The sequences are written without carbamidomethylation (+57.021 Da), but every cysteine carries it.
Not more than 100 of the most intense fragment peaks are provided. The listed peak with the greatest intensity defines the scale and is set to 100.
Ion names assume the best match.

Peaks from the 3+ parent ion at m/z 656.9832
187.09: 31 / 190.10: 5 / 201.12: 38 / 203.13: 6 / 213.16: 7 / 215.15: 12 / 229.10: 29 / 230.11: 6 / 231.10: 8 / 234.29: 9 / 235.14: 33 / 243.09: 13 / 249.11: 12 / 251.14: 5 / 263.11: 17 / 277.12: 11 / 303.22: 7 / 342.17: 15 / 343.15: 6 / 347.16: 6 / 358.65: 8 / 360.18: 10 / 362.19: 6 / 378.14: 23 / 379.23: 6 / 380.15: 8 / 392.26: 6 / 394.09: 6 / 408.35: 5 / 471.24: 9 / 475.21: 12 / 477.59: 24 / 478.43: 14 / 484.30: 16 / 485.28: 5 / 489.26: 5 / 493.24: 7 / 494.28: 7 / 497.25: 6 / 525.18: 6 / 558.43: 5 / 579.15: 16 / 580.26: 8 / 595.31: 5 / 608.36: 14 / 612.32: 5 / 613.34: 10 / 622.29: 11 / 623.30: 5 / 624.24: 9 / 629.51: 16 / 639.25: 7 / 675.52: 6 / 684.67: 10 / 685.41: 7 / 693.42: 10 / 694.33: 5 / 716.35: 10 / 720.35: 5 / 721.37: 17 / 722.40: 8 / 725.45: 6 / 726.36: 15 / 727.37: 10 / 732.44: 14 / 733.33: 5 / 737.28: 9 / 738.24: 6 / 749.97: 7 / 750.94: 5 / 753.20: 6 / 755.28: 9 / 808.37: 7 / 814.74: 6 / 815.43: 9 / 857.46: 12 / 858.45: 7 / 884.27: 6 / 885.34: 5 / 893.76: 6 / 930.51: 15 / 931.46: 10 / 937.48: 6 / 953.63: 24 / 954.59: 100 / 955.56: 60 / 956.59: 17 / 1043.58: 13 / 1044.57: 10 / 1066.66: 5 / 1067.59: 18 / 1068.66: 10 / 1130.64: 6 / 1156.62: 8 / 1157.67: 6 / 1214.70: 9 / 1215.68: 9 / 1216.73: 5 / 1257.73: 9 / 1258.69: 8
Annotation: 954.59 (y8), 955.56 (y8 M+1), 235.14 (a2), 378.14 (b3), 1067.59 (y9), 263.11 (b2), 484.30 (y4), 726.36 (y6), 857.46 (y7), 622.29 (b10++), 613.34 (y5), 1068.66 (y9 M+1), 360.18 (b3-H2O), 1214.70 (y10), 234.29 (y2), 737.28 (b6-H2O), 755.28 (b6), 858.45 (y7 M+1), 347.16 (y3), 379.23 (b3 M+1), 497.25 (a4), 937.48 (y8-NH3), 525.18 (b4), 485.28 (y4 M+1), 595.31 (y5-H2O)
Hits: {"MMDFETFLPMLQ[+0.9840]HISK": "95%"}
Modifications: deamidation on Q12 | Chemical formula: C89H137N19O25S3 | Precursor error: +4.2 ppm | Explained intensity: 36% | Backbone bonds with an ion: 12 of 15 | Protein's organism: Homo sapiens | Precursor neutral mass: 1967.928 Da

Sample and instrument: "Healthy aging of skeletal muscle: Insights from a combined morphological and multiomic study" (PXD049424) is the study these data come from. The sample derives from Homo sapiens. Sample conditions: material: skeletal muscle biopsy; clinical group: healthy (no neuromuscular disorder); extract: whole tissue protein lysate, tryptic digest. The proteins underwent trypsin digestion. Measured on Orbitrap Fusion Lumos (HCD). Fragment m/z values are accurate only to about 0.5.